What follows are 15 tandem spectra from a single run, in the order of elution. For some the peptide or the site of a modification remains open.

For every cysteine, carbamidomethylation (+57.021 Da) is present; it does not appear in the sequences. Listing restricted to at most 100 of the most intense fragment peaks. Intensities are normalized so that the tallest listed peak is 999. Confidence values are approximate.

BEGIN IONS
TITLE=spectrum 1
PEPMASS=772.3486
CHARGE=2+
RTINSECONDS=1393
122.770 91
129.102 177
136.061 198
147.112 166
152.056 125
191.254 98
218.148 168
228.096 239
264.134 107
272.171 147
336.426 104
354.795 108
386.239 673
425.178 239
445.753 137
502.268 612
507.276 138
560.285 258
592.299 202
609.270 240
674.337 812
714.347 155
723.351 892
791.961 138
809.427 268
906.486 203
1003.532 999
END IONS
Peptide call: SSAQS[Phospho]PPHSAGAPAAK
How sure: 0.60
Could also be: S[Phospho]SAQSPPHSAGAPAAK (0.15); SS[Phospho]AQSPPHSAGAPAAK (0.15)
Explained peaks for the leading candidate: 1003.53 [y11], 723.35 [p-H3PO4²⁺], 386.24 [y4], 502.27 [y11²⁺], 809.43 [y9], 228.10 [b3-H2O], 906.49 [y10], 129.10 [y1-H2O], 218.15 [y2], 147.11 [y1]

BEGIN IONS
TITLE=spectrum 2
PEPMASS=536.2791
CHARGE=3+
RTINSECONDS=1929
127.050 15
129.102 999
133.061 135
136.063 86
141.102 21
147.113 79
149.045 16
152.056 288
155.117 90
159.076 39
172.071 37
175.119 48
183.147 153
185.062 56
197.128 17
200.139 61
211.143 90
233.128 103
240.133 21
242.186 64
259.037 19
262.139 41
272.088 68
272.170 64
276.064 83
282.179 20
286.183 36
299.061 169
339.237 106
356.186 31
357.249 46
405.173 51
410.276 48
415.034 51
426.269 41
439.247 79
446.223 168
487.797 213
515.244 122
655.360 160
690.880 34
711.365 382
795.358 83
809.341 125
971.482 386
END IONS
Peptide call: KAPLKPYPVS[Phospho]PSDK
How sure: 0.99
Explained peaks: 129.10 [y1-H2O], 971.48 [y9-H3PO4], 711.37 [y7-H3PO4], 446.22 [y4], 655.36 [y12-H3PO4²⁺], 809.34 [y7], 515.24 [y5-H3PO4], 339.24 [int(PLK)], 147.11 [y1], 200.14 [b2], 405.17 [y7²⁺], 410.28 [b4], 262.14 [y2], 690.88 [y13-H3PO4²⁺], 356.19 [y7-H3PO4²⁺], 282.18 [int(APL)], 197.13 [b4-NH3²⁺]

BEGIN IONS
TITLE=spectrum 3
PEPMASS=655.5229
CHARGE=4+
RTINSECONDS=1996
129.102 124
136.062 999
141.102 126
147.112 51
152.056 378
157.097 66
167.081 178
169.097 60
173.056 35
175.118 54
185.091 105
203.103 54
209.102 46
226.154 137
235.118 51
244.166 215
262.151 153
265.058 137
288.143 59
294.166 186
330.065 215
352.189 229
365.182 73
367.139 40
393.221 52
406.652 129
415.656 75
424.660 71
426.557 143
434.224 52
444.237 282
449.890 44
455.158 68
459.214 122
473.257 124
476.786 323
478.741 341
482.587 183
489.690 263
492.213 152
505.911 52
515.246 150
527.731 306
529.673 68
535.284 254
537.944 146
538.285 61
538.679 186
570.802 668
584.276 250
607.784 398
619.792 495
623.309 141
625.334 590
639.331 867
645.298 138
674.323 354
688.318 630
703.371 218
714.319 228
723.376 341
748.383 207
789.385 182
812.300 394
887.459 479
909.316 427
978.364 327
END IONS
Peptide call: RHS[Phospho]ASNLHALAHPAPS[Phospho]PGSCS[Phospho]PK
How sure: 0.60
Could also be: RHSAS[Phospho]NLHALAHPAPS[Phospho]PGSCS[Phospho]PK (0.30)
Explained peaks for the leading candidate: 639.33 [b12-H3PO4²⁺], 570.80 [b11-H3PO4²⁺], 688.32 [b12²⁺], 619.79 [b11²⁺], 812.30 [y7], 478.74 [b9-H3PO4²⁺], 723.38 [b14-H3PO4²⁺], 978.36 [y9-H3PO4], 527.73 [b9²⁺], 489.69 [y9-H3PO4²⁺], 535.28 [b10-H3PO4²⁺], 584.28 [b10²⁺], 714.32 [y7-H3PO4], 244.17 [y2], 748.38 [b7-H3PO4], 538.68 [y9²⁺], 294.17 [b2], 492.21 [b8²⁺], 515.25 [b14³⁺], 265.06 [int(PS[Phospho])], 226.15 [y2-H2O], 406.65 [y7²⁺], 141.10 [int(PA-CO)], 129.10 [y1-H2O], 459.21 [b12³⁺], 529.67 [y9-H2O²⁺], 157.10 [y3-H3PO4²⁺], 169.10 [int(PA)], 434.22 [b4-H3PO4], 393.22 [int(HALA)], 147.11 [y1], 235.12 [int(HP)], 209.10 [int(HA)], 367.14 [b6²⁺]

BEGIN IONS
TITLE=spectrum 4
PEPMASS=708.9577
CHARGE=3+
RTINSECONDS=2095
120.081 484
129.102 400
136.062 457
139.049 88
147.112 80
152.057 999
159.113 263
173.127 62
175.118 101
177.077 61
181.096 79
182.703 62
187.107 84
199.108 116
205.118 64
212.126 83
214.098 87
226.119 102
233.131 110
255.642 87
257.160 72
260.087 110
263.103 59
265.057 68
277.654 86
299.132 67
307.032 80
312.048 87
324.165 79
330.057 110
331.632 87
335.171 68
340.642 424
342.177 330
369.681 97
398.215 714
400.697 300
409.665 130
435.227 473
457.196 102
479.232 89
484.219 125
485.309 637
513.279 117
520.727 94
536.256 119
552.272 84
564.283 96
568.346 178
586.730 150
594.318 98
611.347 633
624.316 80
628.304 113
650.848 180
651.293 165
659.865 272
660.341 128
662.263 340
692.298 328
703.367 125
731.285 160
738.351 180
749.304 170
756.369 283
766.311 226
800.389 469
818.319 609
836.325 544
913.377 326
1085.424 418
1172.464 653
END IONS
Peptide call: RATS[Phospho]PSSSVSGDFDDGHHSV
How sure: 0.80
Could also be: RAT[Phospho]SPSSSVSGDFDDGHHSV (0.15)
Explained peaks for the leading candidate: 398.22 [b4-H3PO4], 1172.46 [y11], 836.33 [b8-H2O], 120.08 [immonium F], 340.64 [b6²⁺], 1085.42 [y10], 662.26 [b6-H2O], 342.18 [y3], 913.38 [y8], 756.37 [b8-H3PO4], 766.31 [y7], 749.30 [b7-H2O], 651.29 [y6], 586.73 [y11²⁺], 536.26 [y5], 260.09 [int(SGD)], 457.20 [y8²⁺], 520.73 [b10²⁺], 479.23 [y4], 331.63 [b6-H2O²⁺], 187.11 [y2-H2O], 324.17 [y3-H2O], 335.17 [b7-H3PO4²⁺], 205.12 [y2]

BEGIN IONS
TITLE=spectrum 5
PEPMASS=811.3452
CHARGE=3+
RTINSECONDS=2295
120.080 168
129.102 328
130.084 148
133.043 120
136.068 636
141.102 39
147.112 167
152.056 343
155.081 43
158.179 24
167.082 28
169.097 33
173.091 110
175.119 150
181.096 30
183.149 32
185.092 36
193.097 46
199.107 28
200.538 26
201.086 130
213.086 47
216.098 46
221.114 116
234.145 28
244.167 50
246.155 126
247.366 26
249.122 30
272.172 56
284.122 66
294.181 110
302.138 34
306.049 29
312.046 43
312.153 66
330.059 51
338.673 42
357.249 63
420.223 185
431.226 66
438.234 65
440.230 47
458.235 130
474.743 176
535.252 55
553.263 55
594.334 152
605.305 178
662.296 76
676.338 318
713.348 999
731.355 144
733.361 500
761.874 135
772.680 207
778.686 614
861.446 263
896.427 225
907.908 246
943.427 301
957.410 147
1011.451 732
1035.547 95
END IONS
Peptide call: RAETFAGYDCTNSPTKN[Deamidated]GS[Phospho]FK
How sure: 0.90
Explained peaks: 1011.45 [b9], 778.69 [p-H3PO4³⁺], 733.36 [b7], 129.10 [y1-H2O], 676.34 [b6], 861.45 [y8-H3PO4], 896.43 [b8], 420.22 [y4-H3PO4], 605.31 [b5], 474.74 [y9-H3PO4²⁺], 120.08 [immonium F], 147.11 [y1], 130.08 [y1-NH3], 201.09 [int(AE)], 458.24 [b4], 133.04 [immonium C(cam)], 173.09 [int(AE-CO)], 294.18 [y2], 662.30 [y12-H3PO4²⁺], 431.23 [y8-H3PO4²⁺], 535.25 [y5-H3PO4], 440.23 [b4-H2O], 216.10 [int(TN)], 338.67 [b6²⁺], 185.09 [int(SP)], 249.12 [int(TF)], 181.10 [int(PT-H2O)], 199.11 [int(PT)], 167.08 [int(SP-H2O)]

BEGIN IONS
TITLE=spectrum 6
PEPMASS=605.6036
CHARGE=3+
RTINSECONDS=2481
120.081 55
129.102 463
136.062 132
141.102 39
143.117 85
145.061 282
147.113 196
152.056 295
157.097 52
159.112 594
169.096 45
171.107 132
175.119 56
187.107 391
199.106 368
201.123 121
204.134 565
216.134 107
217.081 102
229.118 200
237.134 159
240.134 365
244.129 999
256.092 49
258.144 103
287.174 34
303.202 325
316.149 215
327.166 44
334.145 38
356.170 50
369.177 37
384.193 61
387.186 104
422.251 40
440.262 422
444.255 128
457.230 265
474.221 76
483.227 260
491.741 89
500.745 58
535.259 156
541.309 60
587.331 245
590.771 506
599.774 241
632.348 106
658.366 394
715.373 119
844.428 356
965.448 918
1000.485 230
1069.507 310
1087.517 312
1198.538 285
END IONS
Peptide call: SGVASVESSS[Phospho]GEAFHVGK
How sure: 0.90
Could also be: SGVASVESS[Phospho]SGEAFHVGK (0.05)
Explained peaks for the leading candidate: 244.13 [b3], 204.13 [y2], 129.10 [y1-H2O], 440.26 [y4], 658.37 [y6], 187.11 [y2-NH3], 240.13 [int(VAS-H2O)], 844.43 [y8], 303.20 [y3], 1087.52 [y11-H3PO4], 145.06 [b2], 457.23 [y9-H3PO4²⁺], 587.33 [y5], 1000.49 [y10-H3PO4], 316.15 [int(SVE)], 229.12 [int(VE)], 147.11 [y1], 237.13 [int(HV)], 201.12 [int(VE-CO)], 216.13 [a3], 387.19 [int(ASVE)], 258.14 [int(VAS)], 217.08 [int(ES)], 500.75 [y10-H3PO4²⁺], 120.08 [immonium F], 157.10 [int(GV)], 356.17 [int(AFH)], 422.25 [y4-H2O]

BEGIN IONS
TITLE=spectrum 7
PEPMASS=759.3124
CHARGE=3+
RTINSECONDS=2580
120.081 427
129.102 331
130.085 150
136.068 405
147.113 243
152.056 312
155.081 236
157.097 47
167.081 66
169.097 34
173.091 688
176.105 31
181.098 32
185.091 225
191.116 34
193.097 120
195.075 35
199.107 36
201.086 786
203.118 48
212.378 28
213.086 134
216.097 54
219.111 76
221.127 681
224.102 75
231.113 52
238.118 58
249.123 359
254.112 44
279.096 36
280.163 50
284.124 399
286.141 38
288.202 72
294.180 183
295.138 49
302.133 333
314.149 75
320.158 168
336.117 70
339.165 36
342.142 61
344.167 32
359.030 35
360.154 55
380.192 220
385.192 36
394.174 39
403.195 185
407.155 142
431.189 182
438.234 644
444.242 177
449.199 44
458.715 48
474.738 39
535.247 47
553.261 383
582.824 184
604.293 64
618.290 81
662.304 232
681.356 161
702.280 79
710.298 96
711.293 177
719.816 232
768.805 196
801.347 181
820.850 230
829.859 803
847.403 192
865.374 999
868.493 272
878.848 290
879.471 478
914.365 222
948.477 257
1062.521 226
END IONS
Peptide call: AETFAGYDCTNSPT[Phospho]KN[Deamidated]GSFK
How sure: 0.40
Explained peaks: 865.37 [y16-H3PO4²⁺], 829.86 [y15-H3PO4²⁺], 201.09 [b2], 173.09 [a2], 221.13 [int(TF-CO)], 438.23 [y4], 120.08 [immonium F], 284.12 [b3-H2O], 553.26 [y5], 249.12 [int(TF)], 302.13 [b3], 129.10 [y1-H2O], 878.85 [y15²⁺], 948.48 [y9-H3PO4], 147.11 [y1], 662.30 [y12-H3PO4²⁺], 719.82 [y13-H3PO4²⁺], 1062.52 [y10-H3PO4], 185.09 [int(SP)], 914.37 [y16²⁺], 768.81 [y13²⁺], 294.18 [y2], 431.19 [b4-H2O], 801.35 [y14-H3PO4²⁺], 711.29 [y12²⁺], 320.16 [int(TFA)], 681.36 [y6], 130.09 [y1-NH3], 407.16 [int(AGYD)], 702.28 [y12-H2O²⁺], 219.11 [int(FA)], 336.12 [int(GYD)], 167.08 [int(SP-H2O)], 216.10 [int(TN)], 231.11 [int(TF-H2O)], 535.25 [y5-H2O], 157.10 [int(SP-CO)], 449.20 [b4], 474.74 [y9-H3PO4²⁺], 279.10 [int(YD)], 191.12 [int(FA-CO)]

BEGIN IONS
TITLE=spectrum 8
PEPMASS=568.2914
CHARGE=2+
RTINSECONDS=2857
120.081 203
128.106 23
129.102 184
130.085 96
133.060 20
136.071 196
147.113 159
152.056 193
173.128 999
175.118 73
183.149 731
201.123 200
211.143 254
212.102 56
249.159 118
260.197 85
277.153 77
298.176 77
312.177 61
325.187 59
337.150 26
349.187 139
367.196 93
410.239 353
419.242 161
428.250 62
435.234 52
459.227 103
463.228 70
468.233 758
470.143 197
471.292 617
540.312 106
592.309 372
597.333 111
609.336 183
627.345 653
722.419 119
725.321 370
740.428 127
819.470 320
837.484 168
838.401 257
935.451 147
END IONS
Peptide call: SLPLSS[Phospho]PNIK
How sure: 0.95
Explained peaks: 173.13 [a2], 468.23 [y8²⁺], 183.15 [int(LP-CO)], 627.35 [y6-H3PO4], 471.29 [y4], 725.32 [y6], 838.40 [y7], 211.14 [int(LP)], 201.12 [b2], 129.10 [y1-H2O], 837.48 [y8-H3PO4], 419.24 [y8-H3PO4²⁺], 147.11 [y1], 935.45 [y8], 740.43 [y7-H3PO4], 540.31 [y5-H3PO4], 459.23 [y8-H2O²⁺], 130.09 [y1-NH3], 260.20 [y2], 298.18 [b3], 325.19 [int(PNI)], 212.10 [int(PN)]

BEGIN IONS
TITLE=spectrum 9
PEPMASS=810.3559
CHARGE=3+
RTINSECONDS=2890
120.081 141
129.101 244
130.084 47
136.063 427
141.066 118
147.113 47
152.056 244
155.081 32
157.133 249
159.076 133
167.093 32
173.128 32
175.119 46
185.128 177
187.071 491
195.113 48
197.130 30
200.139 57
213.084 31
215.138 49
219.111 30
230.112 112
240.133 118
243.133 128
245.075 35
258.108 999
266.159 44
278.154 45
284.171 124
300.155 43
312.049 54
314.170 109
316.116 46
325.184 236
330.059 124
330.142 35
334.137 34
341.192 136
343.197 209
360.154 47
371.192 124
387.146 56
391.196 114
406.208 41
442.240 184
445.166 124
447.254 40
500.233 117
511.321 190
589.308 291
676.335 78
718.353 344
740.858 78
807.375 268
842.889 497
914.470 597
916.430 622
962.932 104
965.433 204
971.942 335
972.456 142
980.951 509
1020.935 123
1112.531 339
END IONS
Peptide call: ADALEFADEEKES[Phospho]PVEFTGHK
How sure: 0.99
Explained peaks: 258.11 [b3], 916.43 [y16-H3PO4²⁺], 914.47 [y8], 980.95 [y17-H3PO4²⁺], 842.89 [y15-H3PO4²⁺], 187.07 [b2], 1112.53 [y10-H3PO4], 589.31 [y5], 807.38 [b15-H3PO4²⁺], 157.13 [int(AL-CO)], 129.10 [y1-H2O], 343.20 [a4], 442.24 [y4], 185.13 [int(AL)], 120.08 [immonium F], 341.19 [y3], 159.08 [a2], 243.13 [int(LE)], 284.17 [y2], 371.19 [b4], 1020.94 [y17-H2O²⁺], 500.23 [b5], 230.11 [a3], 314.17 [int(ALE)], 215.14 [int(LE-CO)], 147.11 [y1], 130.08 [y1-NH3], 316.12 [int(ADE)], 266.16 [y2-H2O], 300.16 [int(DAL)], 245.08 [int(DE)], 334.14 [int(FAD)], 219.11 [int(FA)], 197.13 [int(PV)]

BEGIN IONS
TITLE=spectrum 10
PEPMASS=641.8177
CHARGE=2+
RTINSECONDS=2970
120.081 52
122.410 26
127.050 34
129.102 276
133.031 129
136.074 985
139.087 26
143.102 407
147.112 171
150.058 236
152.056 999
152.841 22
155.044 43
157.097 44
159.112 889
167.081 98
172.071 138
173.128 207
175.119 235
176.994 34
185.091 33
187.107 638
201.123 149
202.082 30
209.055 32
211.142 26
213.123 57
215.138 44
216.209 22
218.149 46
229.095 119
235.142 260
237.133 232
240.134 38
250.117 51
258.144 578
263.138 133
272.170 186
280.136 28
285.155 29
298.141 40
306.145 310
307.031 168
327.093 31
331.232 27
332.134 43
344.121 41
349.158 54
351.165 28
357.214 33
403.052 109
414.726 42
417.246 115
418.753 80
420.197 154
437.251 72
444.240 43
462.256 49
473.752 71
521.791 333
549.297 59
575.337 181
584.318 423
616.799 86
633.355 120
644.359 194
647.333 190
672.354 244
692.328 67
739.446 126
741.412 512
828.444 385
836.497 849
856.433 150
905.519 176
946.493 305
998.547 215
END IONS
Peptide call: SVAVSPS[Phospho]LDLSK
How sure: 0.95
Explained peaks: 159.11 [a2], 187.11 [b2], 258.14 [b3], 741.41 [y7-H3PO4], 828.44 [y8-H3PO4], 129.10 [y1-H2O], 998.55 [y10-H3PO4], 644.36 [y6-H3PO4], 575.34 [y5], 147.11 [y1], 420.20 [y7²⁺], 462.26 [y4], 444.24 [b5], 414.73 [y8-H3PO4²⁺], 240.13 [b3-H2O], 357.21 [b4]

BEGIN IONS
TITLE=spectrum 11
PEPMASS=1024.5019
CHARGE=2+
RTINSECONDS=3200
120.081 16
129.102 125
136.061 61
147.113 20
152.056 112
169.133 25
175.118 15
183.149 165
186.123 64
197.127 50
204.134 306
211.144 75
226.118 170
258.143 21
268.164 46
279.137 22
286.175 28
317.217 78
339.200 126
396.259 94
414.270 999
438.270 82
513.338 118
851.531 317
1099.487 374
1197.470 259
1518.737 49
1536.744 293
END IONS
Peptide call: KATNES[Phospho]EDEIPQLVPIGK
How sure: 0.60
Could also be: KAT[Phospho]NESEDEIPQLVPIGK (0.30)
Explained peaks for the leading candidate: 414.27 [y4], 1099.49 [b10-H3PO4], 851.53 [y8], 204.13 [y2], 1536.74 [b14-H3PO4], 1197.47 [b10], 226.12 [int(PQ)], 183.15 [int(IP-CO)], 339.20 [int(IPQ)], 129.10 [y1-H2O], 513.34 [y5], 396.26 [y4-H2O], 438.27 [int(PQLV)], 317.22 [y3], 211.14 [int(IP)], 186.12 [y2-H2O], 197.13 [int(VP)], 268.16 [int(PIG)], 169.13 [int(VP-CO)], 147.11 [y1]

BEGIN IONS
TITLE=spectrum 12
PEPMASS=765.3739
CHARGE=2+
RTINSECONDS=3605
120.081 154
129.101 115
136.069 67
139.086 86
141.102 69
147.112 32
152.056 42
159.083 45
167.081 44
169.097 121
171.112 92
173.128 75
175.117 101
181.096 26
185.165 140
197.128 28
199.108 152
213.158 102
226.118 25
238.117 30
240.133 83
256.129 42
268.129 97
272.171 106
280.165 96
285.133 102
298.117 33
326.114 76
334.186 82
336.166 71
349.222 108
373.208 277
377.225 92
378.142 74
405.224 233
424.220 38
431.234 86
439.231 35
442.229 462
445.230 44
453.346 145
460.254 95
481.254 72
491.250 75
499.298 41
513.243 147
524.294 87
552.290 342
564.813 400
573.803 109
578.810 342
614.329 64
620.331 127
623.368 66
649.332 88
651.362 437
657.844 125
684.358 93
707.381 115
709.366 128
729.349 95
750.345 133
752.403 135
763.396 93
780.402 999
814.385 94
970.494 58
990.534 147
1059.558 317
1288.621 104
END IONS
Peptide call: APVHFVEPLS[Phospho]PTGV
How sure: 0.99
Explained peaks: 780.40 [b7], 442.23 [y5-H3PO4], 651.36 [b6], 578.81 [b11-H3PO4²⁺], 552.29 [b5], 1059.56 [b10-H3PO4], 373.21 [y4], 405.22 [b4], 120.08 [immonium F], 199.11 [int(PT)], 990.53 [b9], 513.24 [int(HFVE)], 752.40 [a7], 750.35 [y7], 709.37 [int(PVHFVE)], 657.84 [b13-H3PO4²⁺], 169.10 [b2], 285.13 [int(HF)], 171.11 [int(PT-CO)], 524.29 [a5], 334.19 [int(PVH)], 378.14 [int(PLS[Phospho])], 481.25 [int(PVHF)], 141.10 [a2], 623.37 [a6], 256.13 [int(PTG)], 439.23 [b8²⁺], 238.12 [int(PTG-H2O)], 197.13 [int(PV)], 181.10 [int(PT-H2O)]

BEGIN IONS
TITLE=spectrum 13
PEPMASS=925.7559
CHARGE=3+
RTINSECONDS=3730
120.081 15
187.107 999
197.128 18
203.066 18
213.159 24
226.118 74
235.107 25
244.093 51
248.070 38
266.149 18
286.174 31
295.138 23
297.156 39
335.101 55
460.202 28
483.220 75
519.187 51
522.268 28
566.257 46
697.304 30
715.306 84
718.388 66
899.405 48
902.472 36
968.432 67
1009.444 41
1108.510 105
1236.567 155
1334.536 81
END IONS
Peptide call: SCSPSPVS[Phospho]PQVQPQAADTISDSVAVPA
How sure: 0.90
Explained peaks: 187.11 [y2], 1236.57 [b12-H3PO4], 1108.51 [b11-H3PO4], 715.31 [b7], 1334.54 [b12], 483.22 [int(PQAAD)], 226.12 [int(PQ)], 335.10 [b3], 519.19 [b5], 1009.44 [b10-H3PO4], 297.16 [int(PQA)], 248.07 [b2], 286.17 [y3], 697.30 [b7-H2O], 197.13 [int(PV)], 203.07 [int(SD)]

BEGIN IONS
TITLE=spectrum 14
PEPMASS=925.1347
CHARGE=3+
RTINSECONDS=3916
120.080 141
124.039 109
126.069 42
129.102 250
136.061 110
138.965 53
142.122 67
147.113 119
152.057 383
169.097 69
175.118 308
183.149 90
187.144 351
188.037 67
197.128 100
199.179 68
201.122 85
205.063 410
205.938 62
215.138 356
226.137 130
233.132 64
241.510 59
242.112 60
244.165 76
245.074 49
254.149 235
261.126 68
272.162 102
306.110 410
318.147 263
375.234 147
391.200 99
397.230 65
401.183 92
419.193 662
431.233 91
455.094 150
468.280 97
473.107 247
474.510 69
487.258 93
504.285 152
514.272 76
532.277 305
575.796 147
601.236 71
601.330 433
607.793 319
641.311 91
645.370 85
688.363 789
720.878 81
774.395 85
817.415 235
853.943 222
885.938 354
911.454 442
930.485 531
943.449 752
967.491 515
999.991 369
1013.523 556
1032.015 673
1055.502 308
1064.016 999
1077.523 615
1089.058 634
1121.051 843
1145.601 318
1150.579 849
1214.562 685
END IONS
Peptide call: ITGM[Oxidation]LLELS[Phospho]PAQLLLLLAS[Phospho]EDSLR isolated at M+1
How sure: 0.30
Could also be: ITGM[Oxidation]LLELSPAQLLLLLAS[Phospho]EDS[Phospho]LR isolated at M+1 (0.10)
Explained peaks for the leading candidate: 1121.05 [y19²⁺], 943.45 [y16²⁺], 419.19 [b4], 306.11 [int(TGM[Oxidation])], 999.99 [y17²⁺], 215.14 [b2], 187.14 [a2], 175.12 [y1], 1055.50 [y18-H2O²⁺], 532.28 [b5], 318.15 [int(GM[Oxidation]L)], 254.15 [b3-H2O], 504.29 [a5], 375.23 [y3], 272.16 [b3], 197.13 [b2-H2O], 391.20 [a4], 468.28 [b5-CH4SO], 401.18 [b4-H2O], 431.23 [int(GM[Oxidation]LL)], 774.40 [b7], 645.37 [b6], 244.17 [a3], 514.27 [b5-H2O]

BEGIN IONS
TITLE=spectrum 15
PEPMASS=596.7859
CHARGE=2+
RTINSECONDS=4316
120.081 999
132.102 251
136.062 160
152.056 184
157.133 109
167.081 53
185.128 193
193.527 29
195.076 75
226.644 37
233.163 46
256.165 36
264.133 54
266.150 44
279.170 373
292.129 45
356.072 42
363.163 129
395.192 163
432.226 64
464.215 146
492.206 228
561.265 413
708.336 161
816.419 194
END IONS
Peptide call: ALAPS[Phospho]PPAEFI
How sure: 0.65
Explained peaks: 120.08 [immonium F], 279.17 [y2], 132.10 [y1], 816.42 [b9-H3PO4], 185.13 [b2], 395.19 [int(PPAE)], 157.13 [a2], 266.15 [int(PPA)], 256.17 [b3]

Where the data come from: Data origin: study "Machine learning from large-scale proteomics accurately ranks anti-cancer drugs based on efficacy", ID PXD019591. Source species: Homo sapiens. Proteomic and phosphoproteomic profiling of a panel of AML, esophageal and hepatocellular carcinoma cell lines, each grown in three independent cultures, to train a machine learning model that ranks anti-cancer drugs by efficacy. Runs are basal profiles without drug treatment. Sample conditions: material: cancer cell line. The protease here was trypsin. MS/MS acquired on Q Exactive Plus.